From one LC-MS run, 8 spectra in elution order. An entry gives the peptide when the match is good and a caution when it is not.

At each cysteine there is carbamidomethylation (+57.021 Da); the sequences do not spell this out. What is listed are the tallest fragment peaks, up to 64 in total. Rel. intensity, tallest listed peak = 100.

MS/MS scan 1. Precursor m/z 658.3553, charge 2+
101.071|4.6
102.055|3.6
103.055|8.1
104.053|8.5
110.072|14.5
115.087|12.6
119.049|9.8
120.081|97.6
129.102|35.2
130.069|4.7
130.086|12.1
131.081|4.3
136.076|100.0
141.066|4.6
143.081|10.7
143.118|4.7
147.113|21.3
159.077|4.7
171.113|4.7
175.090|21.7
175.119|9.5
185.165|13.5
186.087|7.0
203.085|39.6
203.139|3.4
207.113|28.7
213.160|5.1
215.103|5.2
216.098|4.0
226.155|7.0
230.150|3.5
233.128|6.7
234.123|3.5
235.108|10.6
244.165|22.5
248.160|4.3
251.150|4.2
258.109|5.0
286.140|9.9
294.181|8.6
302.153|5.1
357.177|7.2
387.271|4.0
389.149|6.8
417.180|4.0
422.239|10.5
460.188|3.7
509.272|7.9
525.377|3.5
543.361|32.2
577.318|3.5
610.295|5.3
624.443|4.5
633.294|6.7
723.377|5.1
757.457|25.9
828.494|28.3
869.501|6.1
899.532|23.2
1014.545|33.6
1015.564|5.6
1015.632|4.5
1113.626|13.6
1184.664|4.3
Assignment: MAVDAAVDGVVIR [0.99]
Interpreted peaks:
101.071|4.6 n/a
102.055|3.6 n/a
103.055|8.1 n/a
104.053|8.5 imm M
110.072|14.5 n/a
115.087|12.6 n/a
119.049|9.8 n/a
120.081|97.6 n/a
129.102|35.2 n/a
130.069|4.7 n/a
130.086|12.1 n/a
131.081|4.3 n/a
136.076|100.0 n/a
141.066|4.6 n/a
143.081|10.7 n/a
143.118|4.7 n/a
147.113|21.3 n/a
159.077|4.7 n/a
171.113|4.7 n/a
175.090|21.7 a2
175.119|9.5 y1
185.165|13.5 n/a
186.087|7.0 n/a
203.085|39.6 b2
203.139|3.4 n/a
207.113|28.7 n/a
213.160|5.1 n/a
215.103|5.2 n/a
216.098|4.0 n/a
226.155|7.0 n/a
230.150|3.5 n/a
233.128|6.7 n/a
234.123|3.5 n/a
235.108|10.6 n/a
244.165|22.5 n/a
248.160|4.3 n/a
251.150|4.2 n/a
258.109|5.0 DAA internal
286.140|9.9 AVD internal
294.181|8.6 n/a
302.153|5.1 b3
357.177|7.2 AVDA internal
387.271|4.0 y3
389.149|6.8 n/a
417.180|4.0 b4
422.239|10.5 n/a
460.188|3.7 n/a
509.272|7.9 n/a
525.377|3.5 n/a
543.361|32.2 y5
577.318|3.5 n/a
610.295|5.3 n/a
624.443|4.5 n/a
633.294|6.7 n/a
723.377|5.1 n/a
757.457|25.9 y7
828.494|28.3 y8
869.501|6.1 n/a
899.532|23.2 y9
1014.545|33.6 n/a
1015.564|5.6 n/a
1015.632|4.5 n/a
1113.626|13.6 y11
1184.664|4.3 y12

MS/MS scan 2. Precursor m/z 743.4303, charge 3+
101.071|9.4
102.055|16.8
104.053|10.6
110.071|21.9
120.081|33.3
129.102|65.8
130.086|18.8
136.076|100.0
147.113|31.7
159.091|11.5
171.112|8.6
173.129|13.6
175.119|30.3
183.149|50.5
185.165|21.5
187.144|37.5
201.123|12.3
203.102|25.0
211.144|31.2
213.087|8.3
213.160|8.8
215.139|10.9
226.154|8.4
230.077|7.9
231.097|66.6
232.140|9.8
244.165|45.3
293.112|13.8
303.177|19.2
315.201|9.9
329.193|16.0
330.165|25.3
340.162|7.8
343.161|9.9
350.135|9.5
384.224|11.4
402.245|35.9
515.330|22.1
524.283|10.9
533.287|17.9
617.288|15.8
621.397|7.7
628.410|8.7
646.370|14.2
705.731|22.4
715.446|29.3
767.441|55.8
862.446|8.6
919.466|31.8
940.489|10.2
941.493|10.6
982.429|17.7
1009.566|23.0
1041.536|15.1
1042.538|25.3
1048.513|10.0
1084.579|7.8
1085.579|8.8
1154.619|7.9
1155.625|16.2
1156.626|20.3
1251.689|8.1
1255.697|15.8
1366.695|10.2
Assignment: LPPLSLLKLDNQEPGGQIAPK [0.90]
Interpreted peaks:
101.071|9.4 imm Q
102.055|16.8 imm E
104.053|10.6 n/a
110.071|21.9 n/a
120.081|33.3 n/a
129.102|65.8 y1-H2O
130.086|18.8 y1-NH3
136.076|100.0 n/a
147.113|31.7 y1
159.091|11.5 n/a
171.112|8.6 n/a
173.129|13.6 n/a
175.119|30.3 n/a
183.149|50.5 a2
185.165|21.5 n/a
187.144|37.5 n/a
201.123|12.3 n/a
203.102|25.0 n/a
211.144|31.2 b2
213.087|8.3 n/a
213.160|8.8 n/a
215.139|10.9 n/a
226.154|8.4 y2-H2O
230.077|7.9 n/a
231.097|66.6 n/a
232.140|9.8 n/a
244.165|45.3 y2
293.112|13.8 n/a
303.177|19.2 n/a
315.201|9.9 y3
329.193|16.0 n/a
330.165|25.3 n/a
340.162|7.8 PGGQ internal
343.161|9.9 LDN internal
350.135|9.5 n/a
384.224|11.4 y8++
402.245|35.9 n/a
515.330|22.1 n/a
524.283|10.9 PGGQIA internal
533.287|17.9 n/a
617.288|15.8 n/a
621.397|7.7 b6
628.410|8.7 n/a
646.370|14.2 n/a
705.731|22.4 y20+++
715.446|29.3 n/a
767.441|55.8 y8
862.446|8.6 n/a
919.466|31.8 n/a
940.489|10.2 n/a
941.493|10.6 n/a
982.429|17.7 n/a
1009.566|23.0 y19++
1041.536|15.1 n/a
1042.538|25.3 n/a
1048.513|10.0 n/a
1084.579|7.8 n/a
1085.579|8.8 n/a
1154.619|7.9 n/a
1155.625|16.2 n/a
1156.626|20.3 n/a
1251.689|8.1 n/a
1255.697|15.8 n/a
1366.695|10.2 y13

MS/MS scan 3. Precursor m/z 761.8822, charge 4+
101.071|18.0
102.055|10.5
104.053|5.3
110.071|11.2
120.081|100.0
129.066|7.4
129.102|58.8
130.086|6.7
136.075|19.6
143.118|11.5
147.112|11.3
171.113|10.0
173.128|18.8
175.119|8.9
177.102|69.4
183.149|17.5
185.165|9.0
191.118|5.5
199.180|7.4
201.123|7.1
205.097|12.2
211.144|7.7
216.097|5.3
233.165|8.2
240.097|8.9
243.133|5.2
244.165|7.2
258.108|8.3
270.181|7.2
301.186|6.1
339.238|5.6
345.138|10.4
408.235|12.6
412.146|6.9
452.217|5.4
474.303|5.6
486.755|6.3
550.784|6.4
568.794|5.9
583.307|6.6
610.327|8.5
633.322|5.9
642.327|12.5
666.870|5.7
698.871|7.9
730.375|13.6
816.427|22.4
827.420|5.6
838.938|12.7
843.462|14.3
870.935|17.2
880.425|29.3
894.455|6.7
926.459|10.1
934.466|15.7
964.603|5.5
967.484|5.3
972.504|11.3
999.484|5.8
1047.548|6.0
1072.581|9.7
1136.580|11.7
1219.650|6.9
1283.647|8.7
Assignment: GFPIKEDFLEQSEQLFGAKPMSLTGM(+15.99)K [0.80]; or GFPIKEDFLEQSEQLFGAKPM(+15.99)SLTGMK [0.10]
Localization is not certain.
Interpreted peaks, taking the likeliest candidate:
101.071|18.0 imm Q
102.055|10.5 imm E
104.053|5.3 imm M
110.071|11.2 n/a
120.081|100.0 imm F
129.066|7.4 GA internal
129.102|58.8 y1-H2O
130.086|6.7 y1-NH3
136.075|19.6 n/a
143.118|11.5 n/a
147.112|11.3 y1
171.113|10.0 n/a
173.128|18.8 SL-CO internal
175.119|8.9 n/a
177.102|69.4 a2
183.149|17.5 PI-CO internal
185.165|9.0 n/a
191.118|5.5 n/a
199.180|7.4 n/a
201.123|7.1 SL internal
205.097|12.2 b2
211.144|7.7 PI internal
216.097|5.3 QS internal
233.165|8.2 n/a
240.097|8.9 EQ-H2O internal
243.133|5.2 LE internal
244.165|7.2 n/a
258.108|8.3 EQ internal
270.181|7.2 n/a
301.186|6.1 n/a
339.238|5.6 PIK internal
345.138|10.4 EQS internal
408.235|12.6 n/a
412.146|6.9 n/a
452.217|5.4 y4
474.303|5.6 n/a
486.755|6.3 n/a
550.784|6.4 n/a
568.794|5.9 y11++
583.307|6.6 PIKED internal
610.327|8.5 y12-CH4SO++
633.322|5.9 y12-H2O++
642.327|12.5 y12++
666.870|5.7 y13-CH4SO++
698.871|7.9 y13++
730.375|13.6 PIKEDF internal
816.427|22.4 y8-CH4SO
827.420|5.6 y15++
838.938|12.7 y16-CH4SO++
843.462|14.3 n/a
870.935|17.2 y16++
880.425|29.3 y8
894.455|6.7 n/a
926.459|10.1 y17-NH3++
934.466|15.7 b8
964.603|5.5 n/a
967.484|5.3 y18-CH4SO++
972.504|11.3 n/a
999.484|5.8 y18++
1047.548|6.0 b9
1072.581|9.7 y11-CH4SO
1136.580|11.7 y11
1219.650|6.9 y12-CH4SO
1283.647|8.7 y12

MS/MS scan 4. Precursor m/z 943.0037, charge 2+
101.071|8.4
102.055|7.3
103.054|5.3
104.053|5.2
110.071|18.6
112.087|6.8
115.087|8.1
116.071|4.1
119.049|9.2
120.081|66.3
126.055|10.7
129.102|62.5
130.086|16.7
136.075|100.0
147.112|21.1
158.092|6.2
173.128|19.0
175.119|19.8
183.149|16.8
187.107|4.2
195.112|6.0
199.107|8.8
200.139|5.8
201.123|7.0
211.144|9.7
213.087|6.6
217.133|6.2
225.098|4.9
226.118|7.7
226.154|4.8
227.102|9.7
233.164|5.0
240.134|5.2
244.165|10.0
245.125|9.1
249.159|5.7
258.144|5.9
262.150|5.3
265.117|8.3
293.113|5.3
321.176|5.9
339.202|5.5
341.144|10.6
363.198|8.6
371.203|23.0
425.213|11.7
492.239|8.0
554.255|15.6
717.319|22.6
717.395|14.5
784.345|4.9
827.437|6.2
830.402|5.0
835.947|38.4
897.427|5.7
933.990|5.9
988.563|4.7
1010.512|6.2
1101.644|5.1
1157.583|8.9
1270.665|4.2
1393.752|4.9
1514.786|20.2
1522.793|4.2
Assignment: VDRPFLFIIYEETSR [0.90]
Interpreted peaks:
101.071|8.4 n/a
102.055|7.3 imm E
103.054|5.3 n/a
104.053|5.2 n/a
110.071|18.6 n/a
112.087|6.8 imm R-NH3
115.087|8.1 n/a
116.071|4.1 n/a
119.049|9.2 n/a
120.081|66.3 imm F
126.055|10.7 n/a
129.102|62.5 n/a
130.086|16.7 n/a
136.075|100.0 imm Y
147.112|21.1 n/a
158.092|6.2 y1-NH3
173.128|19.0 n/a
175.119|19.8 y1
183.149|16.8 n/a
187.107|4.2 a2
195.112|6.0 n/a
199.107|8.8 n/a
200.139|5.8 n/a
201.123|7.0 n/a
211.144|9.7 n/a
213.087|6.6 n/a
217.133|6.2 n/a
225.098|4.9 n/a
226.118|7.7 n/a
226.154|4.8 n/a
227.102|9.7 n/a
233.164|5.0 n/a
240.134|5.2 n/a
244.165|10.0 n/a
245.125|9.1 y2-NH3
249.159|5.7 n/a
258.144|5.9 n/a
262.150|5.3 y2
265.117|8.3 YE-CO internal
293.113|5.3 YE internal
321.176|5.9 n/a
339.202|5.5 n/a
341.144|10.6 n/a
363.198|8.6 y3
371.203|23.0 b3
425.213|11.7 n/a
492.239|8.0 y4
554.255|15.6 n/a
717.319|22.6 n/a
717.395|14.5 n/a
784.345|4.9 y6
827.437|6.2 y13-NH3++
830.402|5.0 n/a
835.947|38.4 y13++
897.427|5.7 y7
933.990|5.9 precursor-H2O++
988.563|4.7 b8
1010.512|6.2 y8
1101.644|5.1 b9
1157.583|8.9 y9
1270.665|4.2 y10
1393.752|4.9 b11
1514.786|20.2 y12
1522.793|4.2 b12

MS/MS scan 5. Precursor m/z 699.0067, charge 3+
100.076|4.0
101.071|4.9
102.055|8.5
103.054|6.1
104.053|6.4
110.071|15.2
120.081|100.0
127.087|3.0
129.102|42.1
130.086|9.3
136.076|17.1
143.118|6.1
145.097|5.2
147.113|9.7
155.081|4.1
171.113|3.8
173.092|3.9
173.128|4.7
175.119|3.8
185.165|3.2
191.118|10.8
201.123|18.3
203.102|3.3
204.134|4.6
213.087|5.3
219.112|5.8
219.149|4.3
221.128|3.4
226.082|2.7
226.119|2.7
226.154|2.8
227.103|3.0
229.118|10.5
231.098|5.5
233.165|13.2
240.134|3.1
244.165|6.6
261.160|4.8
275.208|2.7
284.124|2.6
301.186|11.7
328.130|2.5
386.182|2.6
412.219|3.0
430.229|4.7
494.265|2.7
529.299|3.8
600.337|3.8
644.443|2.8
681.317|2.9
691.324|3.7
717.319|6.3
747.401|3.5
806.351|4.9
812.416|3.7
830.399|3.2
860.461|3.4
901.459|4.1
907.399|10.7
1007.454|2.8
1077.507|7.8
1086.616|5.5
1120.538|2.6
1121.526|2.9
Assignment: DLVTEEAFLGITDQETEGK [0.90]
Interpreted peaks:
100.076|4.0 n/a
101.071|4.9 imm Q
102.055|8.5 imm E
103.054|6.1 n/a
104.053|6.4 n/a
110.071|15.2 n/a
120.081|100.0 imm F
127.087|3.0 n/a
129.102|42.1 y1-H2O
130.086|9.3 y1-NH3
136.076|17.1 n/a
143.118|6.1 n/a
145.097|5.2 n/a
147.113|9.7 y1
155.081|4.1 n/a
171.113|3.8 n/a
173.092|3.9 n/a
173.128|4.7 n/a
175.119|3.8 n/a
185.165|3.2 n/a
191.118|10.8 n/a
201.123|18.3 a2
203.102|3.3 n/a
204.134|4.6 y2
213.087|5.3 n/a
219.112|5.8 n/a
219.149|4.3 n/a
221.128|3.4 n/a
226.082|2.7 n/a
226.119|2.7 n/a
226.154|2.8 n/a
227.103|3.0 n/a
229.118|10.5 b2
231.098|5.5 n/a
233.165|13.2 n/a
240.134|3.1 n/a
244.165|6.6 n/a
261.160|4.8 n/a
275.208|2.7 n/a
284.124|2.6 n/a
301.186|11.7 n/a
328.130|2.5 n/a
386.182|2.6 n/a
412.219|3.0 n/a
430.229|4.7 n/a
494.265|2.7 n/a
529.299|3.8 n/a
600.337|3.8 n/a
644.443|2.8 n/a
681.317|2.9 n/a
691.324|3.7 y6
717.319|6.3 n/a
747.401|3.5 n/a
806.351|4.9 y7
812.416|3.7 n/a
830.399|3.2 n/a
860.461|3.4 n/a
901.459|4.1 n/a
907.399|10.7 y8
1007.454|2.8 n/a
1077.507|7.8 y10
1086.616|5.5 n/a
1120.538|2.6 n/a
1121.526|2.9 n/a

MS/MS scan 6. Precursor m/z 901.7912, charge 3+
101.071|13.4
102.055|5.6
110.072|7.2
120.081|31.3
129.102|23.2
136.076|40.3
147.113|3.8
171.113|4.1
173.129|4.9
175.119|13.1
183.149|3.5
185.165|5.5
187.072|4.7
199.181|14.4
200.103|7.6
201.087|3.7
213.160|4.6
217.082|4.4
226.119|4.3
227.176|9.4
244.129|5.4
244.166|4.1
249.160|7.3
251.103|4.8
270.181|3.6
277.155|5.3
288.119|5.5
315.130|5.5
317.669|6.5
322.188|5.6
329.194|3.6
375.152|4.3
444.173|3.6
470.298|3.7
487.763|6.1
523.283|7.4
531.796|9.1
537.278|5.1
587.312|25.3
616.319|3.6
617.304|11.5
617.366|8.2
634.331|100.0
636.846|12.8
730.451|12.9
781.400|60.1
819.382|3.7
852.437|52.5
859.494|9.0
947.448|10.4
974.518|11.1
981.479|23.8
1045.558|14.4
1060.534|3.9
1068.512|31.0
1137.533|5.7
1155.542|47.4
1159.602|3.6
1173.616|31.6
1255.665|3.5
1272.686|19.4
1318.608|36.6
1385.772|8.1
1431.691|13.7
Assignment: LLDKFIEDAQVLYSSEAFPTNFR [0.99]
Interpreted peaks:
101.071|13.4 imm Q
102.055|5.6 imm E
110.072|7.2 n/a
120.081|31.3 imm F
129.102|23.2 n/a
136.076|40.3 imm Y
147.113|3.8 n/a
171.113|4.1 n/a
173.129|4.9 n/a
175.119|13.1 y1
183.149|3.5 n/a
185.165|5.5 VL-CO internal
187.072|4.7 DA internal
199.181|14.4 a2
200.103|7.6 AQ internal
201.087|3.7 EA internal
213.160|4.6 VL internal
217.082|4.4 SE internal
226.119|4.3 n/a
227.176|9.4 b2
244.129|5.4 DK internal
244.166|4.1 n/a
249.160|7.3 LY-CO internal
251.103|4.8 YS internal
270.181|3.6 n/a
277.155|5.3 LY internal
288.119|5.5 SEA internal
315.130|5.5 DAQ internal
317.669|6.5 y5++
322.188|5.6 y2
329.194|3.6 n/a
375.152|4.3 SSEA internal
444.173|3.6 EDAQ internal
470.298|3.7 b4
487.763|6.1 b8++
523.283|7.4 b9++
531.796|9.1 n/a
537.278|5.1 y4
587.312|25.3 b10++
616.319|3.6 y5-H2O
617.304|11.5 y5-NH3
617.366|8.2 b5
634.331|100.0 y5
636.846|12.8 b11++
730.451|12.9 b6
781.400|60.1 y6
819.382|3.7 n/a
852.437|52.5 y7
859.494|9.0 b7
947.448|10.4 n/a
974.518|11.1 b8
981.479|23.8 y8
1045.558|14.4 b9
1060.534|3.9 n/a
1068.512|31.0 y9
1137.533|5.7 y10-H2O
1155.542|47.4 y10
1159.602|3.6 n/a
1173.616|31.6 b10
1255.665|3.5 b11-NH3
1272.686|19.4 b11
1318.608|36.6 y11
1385.772|8.1 b12
1431.691|13.7 y12

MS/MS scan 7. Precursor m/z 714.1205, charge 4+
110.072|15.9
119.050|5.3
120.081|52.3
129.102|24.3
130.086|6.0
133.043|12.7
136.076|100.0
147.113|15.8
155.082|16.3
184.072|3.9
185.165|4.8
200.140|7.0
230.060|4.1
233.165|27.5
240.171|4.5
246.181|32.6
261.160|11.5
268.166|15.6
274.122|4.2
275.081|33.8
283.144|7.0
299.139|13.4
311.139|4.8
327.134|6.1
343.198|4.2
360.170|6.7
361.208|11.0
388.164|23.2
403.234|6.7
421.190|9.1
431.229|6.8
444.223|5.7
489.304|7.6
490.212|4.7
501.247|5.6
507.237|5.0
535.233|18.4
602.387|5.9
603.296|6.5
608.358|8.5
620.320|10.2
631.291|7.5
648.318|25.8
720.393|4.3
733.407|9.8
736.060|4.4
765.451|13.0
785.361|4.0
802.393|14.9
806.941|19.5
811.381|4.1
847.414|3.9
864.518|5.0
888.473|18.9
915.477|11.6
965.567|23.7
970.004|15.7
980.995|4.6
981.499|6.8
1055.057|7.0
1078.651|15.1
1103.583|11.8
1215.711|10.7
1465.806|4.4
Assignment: FLCNIPGLYYFSYHITVYLKDVK [0.99]
Interpreted peaks:
110.072|15.9 imm H
119.050|5.3 n/a
120.081|52.3 imm F
129.102|24.3 y1-H2O
130.086|6.0 y1-NH3
133.043|12.7 imm C(cam)
136.076|100.0 imm Y
147.113|15.8 y1
155.082|16.3 PG internal
184.072|3.9 n/a
185.165|4.8 n/a
200.140|7.0 n/a
230.060|4.1 n/a
233.165|27.5 a2
240.171|4.5 n/a
246.181|32.6 y2
261.160|11.5 b2
268.166|15.6 IPG internal
274.122|4.2 LC internal
275.081|33.8 CN internal
283.144|7.0 YF-CO internal
299.139|13.4 YY-CO internal
311.139|4.8 YF internal
327.134|6.1 YY internal
343.198|4.2 y3-H2O
360.170|6.7 n/a
361.208|11.0 y3
388.164|23.2 LCN internal
403.234|6.7 n/a
421.190|9.1 b3
431.229|6.8 PGLY internal
444.223|5.7 n/a
489.304|7.6 y4
490.212|4.7 n/a
501.247|5.6 LCNI internal
507.237|5.0 a4
535.233|18.4 b4
602.387|5.9 y5
603.296|6.5 n/a
608.358|8.5 y10++
620.320|10.2 a5
631.291|7.5 b5-NH3
648.318|25.8 b5
720.393|4.3 n/a
733.407|9.8 y12++
736.060|4.4 y18+++
765.451|13.0 y6
785.361|4.0 b7-NH3
802.393|14.9 b7
806.941|19.5 y13++
811.381|4.1 n/a
847.414|3.9 n/a
864.518|5.0 y7
888.473|18.9 y14++
915.477|11.6 b8
965.567|23.7 y8
970.004|15.7 y15++
980.995|4.6 n/a
981.499|6.8 n/a
1055.057|7.0 y17++
1078.651|15.1 y9
1103.583|11.8 y18++
1215.711|10.7 y10
1465.806|4.4 y12

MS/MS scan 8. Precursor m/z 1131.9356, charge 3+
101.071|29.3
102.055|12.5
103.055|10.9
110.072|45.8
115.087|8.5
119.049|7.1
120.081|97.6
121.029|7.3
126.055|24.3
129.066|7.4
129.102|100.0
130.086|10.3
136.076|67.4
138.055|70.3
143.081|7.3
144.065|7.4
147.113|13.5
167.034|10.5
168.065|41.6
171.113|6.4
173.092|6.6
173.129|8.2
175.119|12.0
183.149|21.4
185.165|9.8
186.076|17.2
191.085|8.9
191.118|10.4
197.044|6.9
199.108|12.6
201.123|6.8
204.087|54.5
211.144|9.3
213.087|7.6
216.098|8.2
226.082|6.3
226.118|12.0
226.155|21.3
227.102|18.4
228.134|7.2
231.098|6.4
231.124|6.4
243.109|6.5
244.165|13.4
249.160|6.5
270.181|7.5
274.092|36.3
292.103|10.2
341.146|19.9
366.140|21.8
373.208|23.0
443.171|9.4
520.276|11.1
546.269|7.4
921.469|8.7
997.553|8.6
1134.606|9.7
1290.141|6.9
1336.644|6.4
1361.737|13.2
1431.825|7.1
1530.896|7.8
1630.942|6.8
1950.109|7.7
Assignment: SMQGGLVGSDETVALTAFVVIALHHGLAVFPEK [0.60]
Interpreted peaks:
101.071|29.3 imm Q
102.055|12.5 imm E
103.055|10.9 n/a
110.072|45.8 imm H
115.087|8.5 n/a
119.049|7.1 n/a
120.081|97.6 imm F
121.029|7.3 n/a
126.055|24.3 n/a
129.066|7.4 n/a
129.102|100.0 y1-H2O
130.086|10.3 y1-NH3
136.076|67.4 n/a
138.055|70.3 n/a
143.081|7.3 n/a
144.065|7.4 n/a
147.113|13.5 y1
167.034|10.5 n/a
168.065|41.6 n/a
171.113|6.4 n/a
173.092|6.6 n/a
173.129|8.2 n/a
175.119|12.0 n/a
183.149|21.4 n/a
185.165|9.8 n/a
186.076|17.2 n/a
191.085|8.9 a2
191.118|10.4 n/a
197.044|6.9 n/a
199.108|12.6 n/a
201.123|6.8 n/a
204.087|54.5 n/a
211.144|9.3 n/a
213.087|7.6 n/a
216.098|8.2 n/a
226.082|6.3 n/a
226.118|12.0 n/a
226.155|21.3 n/a
227.102|18.4 n/a
228.134|7.2 GGL internal
231.098|6.4 n/a
231.124|6.4 n/a
243.109|6.5 QGG internal
244.165|13.4 n/a
249.160|6.5 n/a
270.181|7.5 GLV internal
274.092|36.3 n/a
292.103|10.2 n/a
341.146|19.9 n/a
366.140|21.8 n/a
373.208|23.0 y3
443.171|9.4 b5-H2O
520.276|11.1 y4
546.269|7.4 n/a
921.469|8.7 n/a
997.553|8.6 y9
1134.606|9.7 y10
1290.141|6.9 n/a
1336.644|6.4 n/a
1361.737|13.2 n/a
1431.825|7.1 y13
1530.896|7.8 y14
1630.942|6.8 n/a
1950.109|7.7 n/a

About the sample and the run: The digest was prepared with trypsin. The instrument used was Q Exactive HF-X.